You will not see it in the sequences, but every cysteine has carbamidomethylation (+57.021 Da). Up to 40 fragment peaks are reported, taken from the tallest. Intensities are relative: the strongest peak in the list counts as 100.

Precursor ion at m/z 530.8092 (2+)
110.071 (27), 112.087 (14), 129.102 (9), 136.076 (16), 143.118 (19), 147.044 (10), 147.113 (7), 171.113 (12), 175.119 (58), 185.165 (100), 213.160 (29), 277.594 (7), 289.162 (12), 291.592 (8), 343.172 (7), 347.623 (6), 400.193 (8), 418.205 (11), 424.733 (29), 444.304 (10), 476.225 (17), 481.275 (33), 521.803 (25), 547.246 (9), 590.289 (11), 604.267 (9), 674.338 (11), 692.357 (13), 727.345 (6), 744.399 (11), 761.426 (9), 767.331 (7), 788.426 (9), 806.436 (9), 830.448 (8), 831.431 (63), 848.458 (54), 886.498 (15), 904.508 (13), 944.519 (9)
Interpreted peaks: 175.119 is y1 +R, 444.304 is y3 +IR, 761.426 is y6 +STE, 848.458 is y7 +S, 424.733 is y7++, 481.275 is y8++ +I, 213.160 is b2 +VI, 886.498 is b8, 744.399 is y6-NH3, 830.448 is y7-H2O, 831.431 is y7-NH3, 944.519 is y8-NH3, 185.165 is a2, 521.803 is p-H2O++, 112.087 is Imm-R-NH3
Peptide matches:
  VISSTEIRR (high)
Modifications: none
Molecular formula: C44H81N15O15
Share of listed intensity explained: 63%
Bonds covered: 5 of 8

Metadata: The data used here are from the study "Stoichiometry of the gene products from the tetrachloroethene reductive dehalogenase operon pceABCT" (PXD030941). The sample is from Dehalobacter restrictus. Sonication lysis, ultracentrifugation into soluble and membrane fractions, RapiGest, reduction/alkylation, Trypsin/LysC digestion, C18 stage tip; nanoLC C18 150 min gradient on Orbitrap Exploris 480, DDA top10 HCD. Digestion was done with trypsin. Instrument: Orbitrap Exploris 480; fragmentation: HCD.